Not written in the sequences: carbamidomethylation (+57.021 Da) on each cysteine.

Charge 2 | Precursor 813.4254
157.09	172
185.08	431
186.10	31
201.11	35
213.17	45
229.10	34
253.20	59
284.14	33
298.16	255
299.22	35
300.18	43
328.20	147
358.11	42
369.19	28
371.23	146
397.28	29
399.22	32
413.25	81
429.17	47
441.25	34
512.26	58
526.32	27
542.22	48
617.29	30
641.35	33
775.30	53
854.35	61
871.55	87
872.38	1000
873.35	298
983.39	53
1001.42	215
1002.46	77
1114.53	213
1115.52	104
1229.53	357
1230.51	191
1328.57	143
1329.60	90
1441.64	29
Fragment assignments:
* 284.14 = y2+
* 371.23 = y3+
* 617.29 = y5+
* 775.30 = y7+
* 872.38 = y8+
* 1001.42 = y9+
* 1114.53 = y10+
* 1229.53 = y11+
* 1328.57 = y12+
* 298.16 = b3+
* 397.28 = b4+
* 512.26 = b5+
* 854.35 = y8-H2O+
* 983.39 = y9-H2O+
* 157.09 = a2+
* 369.19 = a4+
* 185.08 = y1+ or b2+
* 873.35 = y8+ iso1
* 1002.46 = y9+ iso1
* 1115.52 = y10+ iso1
* 1230.51 = y11+ iso1
* 1329.60 = y12+ iso1
Shortlist:
1. AILVDLEPGTMDSVR(+10.01) [0.99]
Molecular formula: C63[13C]6H118N14[15N]4O24S; Precursor mass error: -0.4 ppm; Matched intensity: 82%; Bonds covered: 9 of 14; Measured neutral mass: 1624.836 Da

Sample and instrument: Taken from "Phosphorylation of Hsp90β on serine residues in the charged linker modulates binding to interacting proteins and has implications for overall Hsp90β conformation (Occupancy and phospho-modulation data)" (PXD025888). The biological source of the sample is Homo sapiens. For these measurements the instrument was Orbitrap Fusion. Low-resolution MS/MS; allow 0.5 m/z on fragment masses.